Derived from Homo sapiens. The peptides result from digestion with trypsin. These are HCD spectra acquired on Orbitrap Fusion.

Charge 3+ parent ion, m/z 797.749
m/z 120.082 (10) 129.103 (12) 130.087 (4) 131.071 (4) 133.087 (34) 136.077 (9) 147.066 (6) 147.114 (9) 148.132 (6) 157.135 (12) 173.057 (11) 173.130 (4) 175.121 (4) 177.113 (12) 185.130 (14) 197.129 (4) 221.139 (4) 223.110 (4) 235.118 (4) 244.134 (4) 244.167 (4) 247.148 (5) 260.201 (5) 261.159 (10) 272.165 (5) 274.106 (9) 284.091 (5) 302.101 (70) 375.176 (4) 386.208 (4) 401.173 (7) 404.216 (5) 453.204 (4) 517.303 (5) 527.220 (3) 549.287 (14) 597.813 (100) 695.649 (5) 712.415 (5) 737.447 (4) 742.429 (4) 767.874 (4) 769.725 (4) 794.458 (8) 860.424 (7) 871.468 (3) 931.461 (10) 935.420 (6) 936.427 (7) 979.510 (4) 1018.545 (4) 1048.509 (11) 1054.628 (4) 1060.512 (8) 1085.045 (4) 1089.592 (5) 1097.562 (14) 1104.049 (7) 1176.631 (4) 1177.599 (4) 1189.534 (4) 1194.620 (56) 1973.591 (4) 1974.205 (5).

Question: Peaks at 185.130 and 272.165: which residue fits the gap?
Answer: Between the peaks lies a gap of 87.035, matching serine (S), for which the residue mass is 87.032.

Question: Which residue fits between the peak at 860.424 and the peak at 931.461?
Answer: The two peaks differ by 71.037; this matches alanine (A), residue mass 71.037.

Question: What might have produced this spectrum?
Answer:
1. LASYLDKVQALEEANNDLE(me)NK (90%)

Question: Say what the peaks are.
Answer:
y1-H2O+	129.103
y1-NH3+	130.087
imm. Y	136.077
y1+	147.114
a2+	157.135
b2+	185.130
y2-NH3+	244.134
a3+	244.167
y2+	261.159
b3+	272.165
y3-H2O+	386.208
y3+	404.216
y4+	517.303
y7+	860.424
y8+	931.461
b9+	1018.545
y18++	1060.512
b10+	1089.592
y19++	1104.049
y10+	1189.534

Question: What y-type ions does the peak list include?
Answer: y1, y2, y3, y4, y7, y8, y10, y18 and y19.

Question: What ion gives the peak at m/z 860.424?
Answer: m/z 860.424 = y7+; the last 7 residues (NNDLENK), charge 1+.

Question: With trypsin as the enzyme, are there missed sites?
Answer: 1, on the C-terminal side of K7.

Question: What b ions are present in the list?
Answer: b2, b3, b9 and b10.